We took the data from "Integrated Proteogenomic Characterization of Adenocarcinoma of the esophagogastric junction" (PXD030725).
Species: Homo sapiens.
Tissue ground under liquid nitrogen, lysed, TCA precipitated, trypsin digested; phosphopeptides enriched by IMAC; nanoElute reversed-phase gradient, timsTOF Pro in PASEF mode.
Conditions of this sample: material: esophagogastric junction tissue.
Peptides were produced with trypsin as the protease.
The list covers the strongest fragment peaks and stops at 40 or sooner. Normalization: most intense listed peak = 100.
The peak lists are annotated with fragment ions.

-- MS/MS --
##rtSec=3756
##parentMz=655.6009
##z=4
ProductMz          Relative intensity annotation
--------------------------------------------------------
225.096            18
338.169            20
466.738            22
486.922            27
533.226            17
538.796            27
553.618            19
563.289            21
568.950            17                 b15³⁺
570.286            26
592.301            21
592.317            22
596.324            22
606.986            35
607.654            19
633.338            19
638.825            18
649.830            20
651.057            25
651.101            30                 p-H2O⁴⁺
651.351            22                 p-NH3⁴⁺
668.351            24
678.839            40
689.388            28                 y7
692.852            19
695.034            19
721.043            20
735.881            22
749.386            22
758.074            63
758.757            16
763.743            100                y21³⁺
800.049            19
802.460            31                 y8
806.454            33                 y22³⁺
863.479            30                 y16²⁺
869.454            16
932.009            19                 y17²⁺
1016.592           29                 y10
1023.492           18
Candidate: AMKPVETHSLQMLHTILSTGSPLK, probability 90%
PTMs: none; Calculated mass: 2618.3924 Da; Mass error: -6.8 ppm; Share of listed intensity explained: 33%; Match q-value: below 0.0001; Protein: Acetoacetyl-CoA synthetase (AACS, Q86V21); Protein positions: 392-415